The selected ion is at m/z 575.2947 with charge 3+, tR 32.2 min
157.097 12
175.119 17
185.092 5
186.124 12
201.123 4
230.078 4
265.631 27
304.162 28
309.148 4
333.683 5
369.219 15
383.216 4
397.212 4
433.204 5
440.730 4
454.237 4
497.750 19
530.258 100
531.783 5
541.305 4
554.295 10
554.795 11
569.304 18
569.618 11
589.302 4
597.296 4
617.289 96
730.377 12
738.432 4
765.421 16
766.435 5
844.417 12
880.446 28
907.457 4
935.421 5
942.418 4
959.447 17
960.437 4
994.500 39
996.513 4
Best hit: SPVREPVDNLSPEER [confident]
Elemental formula: C72H118N22O27
Calculated monoisotopic mass: 1722.8537 Da
Precursor mass error: +5.0 ppm
Cleavages seen: 11 of 14
Source protein: Probable RNA-binding protein 23 (RBM23, Q86U06)
Position in protein: 149-163
Protein's organism: Homo sapiens
Neutral mass: 1722.862 Da
Stretches of unproven order: S1-P2, V3-E5
What each peak is:
175.12 y1
304.16 y2
433.20 y3
530.26 y4
265.63 y4^2
617.29 y5
309.15 y5^2
730.38 y6
844.42 y7
959.45 y8
185.09 b2
569.30 b5
333.68 b6^2
765.42 b7
383.22 b7^2
880.45 b8
440.73 b8^2
994.50 b9
497.75 b9^2
554.30 b10^2
942.42 y8-NH3
589.30 b11-NH3^2
157.10 a2
569.62 p-NH3^3
201.12 int(LS)
230.08 int(DN)
554.80 b10^2 iso1

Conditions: Organism: Homo sapiens. The proteins were cleaved with trypsin. How were the ions fragmented? By HCD.